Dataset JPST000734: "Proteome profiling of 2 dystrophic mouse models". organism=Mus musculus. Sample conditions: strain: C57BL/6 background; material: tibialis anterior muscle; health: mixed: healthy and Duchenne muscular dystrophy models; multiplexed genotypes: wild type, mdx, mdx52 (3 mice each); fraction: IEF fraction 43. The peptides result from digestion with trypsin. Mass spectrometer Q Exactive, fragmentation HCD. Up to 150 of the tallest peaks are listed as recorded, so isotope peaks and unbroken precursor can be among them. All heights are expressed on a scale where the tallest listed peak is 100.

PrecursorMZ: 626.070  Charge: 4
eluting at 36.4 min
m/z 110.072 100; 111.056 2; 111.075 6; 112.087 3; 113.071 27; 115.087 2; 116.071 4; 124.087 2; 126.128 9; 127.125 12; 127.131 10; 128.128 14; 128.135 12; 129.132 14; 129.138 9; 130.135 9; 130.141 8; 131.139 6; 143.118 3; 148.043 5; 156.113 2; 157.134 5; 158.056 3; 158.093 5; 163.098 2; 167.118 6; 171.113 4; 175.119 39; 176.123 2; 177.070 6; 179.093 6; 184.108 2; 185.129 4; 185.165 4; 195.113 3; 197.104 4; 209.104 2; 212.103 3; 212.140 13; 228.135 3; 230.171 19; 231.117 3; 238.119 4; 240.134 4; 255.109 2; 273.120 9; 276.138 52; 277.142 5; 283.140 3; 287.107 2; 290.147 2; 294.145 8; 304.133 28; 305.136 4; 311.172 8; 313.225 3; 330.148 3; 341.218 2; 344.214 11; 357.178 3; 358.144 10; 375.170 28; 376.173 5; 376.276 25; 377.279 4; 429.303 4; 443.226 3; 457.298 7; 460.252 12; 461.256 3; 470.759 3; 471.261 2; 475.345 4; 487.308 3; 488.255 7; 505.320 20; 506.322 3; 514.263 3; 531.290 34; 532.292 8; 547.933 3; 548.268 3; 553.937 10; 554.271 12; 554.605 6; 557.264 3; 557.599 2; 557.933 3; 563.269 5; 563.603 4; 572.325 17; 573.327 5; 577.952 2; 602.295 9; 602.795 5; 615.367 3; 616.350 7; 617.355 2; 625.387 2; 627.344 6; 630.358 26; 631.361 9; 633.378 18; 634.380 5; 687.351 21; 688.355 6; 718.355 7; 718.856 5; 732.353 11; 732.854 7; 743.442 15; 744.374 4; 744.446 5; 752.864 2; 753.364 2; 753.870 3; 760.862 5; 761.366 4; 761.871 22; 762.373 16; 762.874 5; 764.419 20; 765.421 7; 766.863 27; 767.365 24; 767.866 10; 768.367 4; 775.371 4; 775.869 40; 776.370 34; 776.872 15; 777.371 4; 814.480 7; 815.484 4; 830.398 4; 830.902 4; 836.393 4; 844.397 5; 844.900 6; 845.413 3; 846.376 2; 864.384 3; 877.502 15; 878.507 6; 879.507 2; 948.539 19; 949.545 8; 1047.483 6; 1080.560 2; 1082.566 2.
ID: [TMT6plex]-NIDDGTSDRPYSHALVAGIDR - 0.99
Formula: C103[13C]4H170N31[15N]O37
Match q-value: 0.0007
Protein match: Large ribosomal subunit protein eL27 (Rpl27, P61358)
Position in protein: 28-48
Taxon: Mus musculus
Precursor neutral mass: 2500.251 Da
Residues the ladder does not order: T6-D8, P10-Y11, G18-I19
Annotated peaks: 110.072 [immonium H]; 111.075 [immonium H isotope]; 112.087 [immonium R-NH3]; 126.128 [tag reporter]; 127.125 [tag reporter]; 127.131 [tag reporter]; 128.128 [tag reporter]; 128.135 [tag reporter]; 129.132 [tag reporter]; 129.138 [tag reporter]; 130.135 [tag reporter]; 130.141 [tag reporter]; 131.139 [tag reporter]; 143.118 [int(VA-CO)]; 157.134 [int(AL-CO)]; 158.093 [y1-NH3]; 171.113 [int(VA)]; 175.119 [y1]; 176.123 [y1 isotope]; 185.129 [int(AL)]; 209.104 [int(HA)]; 228.135 [int(VAG)]; 230.171 [whole tag]; 273.120 [y2-NH3]; 290.147 [y2]; 341.218 [int(LVAG)]; 344.214 [b1]; 357.178 [int(AGID)]; 429.303 [a2]; 443.226 [y4-NH3]; 457.298 [b2]; 460.252 [y4]; 461.256 [y4 isotope]; 514.263 [y5-NH3]; 531.290 [y5]; 532.292 [y5 isotope]; 563.269 [b13+++]; 563.603 [b13+++ isotope]; 572.325 [b3]; 573.327 [b3 isotope]; 602.295 [b9++]; 602.795 [b9++ isotope]; 630.358 [y6]; 631.361 [y6 isotope]; 687.351 [b4]; 688.355 [b4 isotope]; 732.353 [b11++]; 732.854 [b11++ isotope]; 743.442 [y7]; 744.374 [b5]; 744.446 [y7 isotope]; 766.863 [b12-H2O++]; 767.365 [b12-H2O++ isotope]; 767.866 [b12-H2O++ 2nd isotope]; 768.367 [b12-H2O++ 3rd isotope]; 775.869 [b12++]; 776.370 [b12++ isotope]; 776.872 [b12++ 2nd isotope]; 777.371 [b12++ 3rd isotope]; 814.480 [y8]; 815.484 [y8 isotope]; 844.397 [b13++]; 844.900 [b13++ isotope]; 1047.483 [b8]